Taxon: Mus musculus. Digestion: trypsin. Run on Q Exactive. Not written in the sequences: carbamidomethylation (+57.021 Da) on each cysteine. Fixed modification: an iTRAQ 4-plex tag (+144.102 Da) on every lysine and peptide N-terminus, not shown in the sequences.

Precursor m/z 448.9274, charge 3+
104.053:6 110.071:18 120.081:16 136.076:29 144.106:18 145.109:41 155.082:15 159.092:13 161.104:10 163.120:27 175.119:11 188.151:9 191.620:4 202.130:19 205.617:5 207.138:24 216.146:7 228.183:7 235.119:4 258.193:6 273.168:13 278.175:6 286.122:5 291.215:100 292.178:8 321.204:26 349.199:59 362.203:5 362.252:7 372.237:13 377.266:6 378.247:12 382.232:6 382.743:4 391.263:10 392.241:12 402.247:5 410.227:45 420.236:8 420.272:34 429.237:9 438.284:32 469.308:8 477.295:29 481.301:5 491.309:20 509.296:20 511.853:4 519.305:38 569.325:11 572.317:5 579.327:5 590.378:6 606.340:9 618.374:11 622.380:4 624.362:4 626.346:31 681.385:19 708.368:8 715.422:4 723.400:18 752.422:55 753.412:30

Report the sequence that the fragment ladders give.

Neutral mass 1343.760 Da (precursor m/z 448.9274, 3+).

From a start of water plus a proton (19.018), the y ions read from the C-terminal end:
y1 291.215: +272.197 = K(+144.10)
y2 438.284: +147.069 = F
y3 569.325: +131.041 = M
y4 626.346: +57.021 = G
y5 723.400: +97.054 = P
MH+ - last y ion: 621.37 = a gap (residues unknown)

Here is the b series, read from the N-terminus and starting from a proton (1.007):
b1 273.168: +272.161 = Q with the terminal +144.10
b2 410.227: +137.059 = H
b3 509.296: +99.069 = V
b4 622.380: +113.084 = L/I

Peptide: QHVIPGMFK | calculated mass: 1343.763 Da. The steps do not tell L from I, so the letters chosen there are not shown by the ladders.

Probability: 99%
Peak assignments: immonium M = 104.053; immonium H = 110.071; immonium F = 120.081; cleaved tag = 145.109; b2²⁺ = 205.617; b1 = 273.168; internal PGM = 286.122; y1 = 291.215; y5²⁺ = 362.203; a2 = 382.232; b2 = 410.227; y2-H2O = 420.272; y2 = 438.284; a3 = 481.301; b3 = 509.296; y3 = 569.325; b4 = 622.380; y4 = 626.346; y5 = 723.400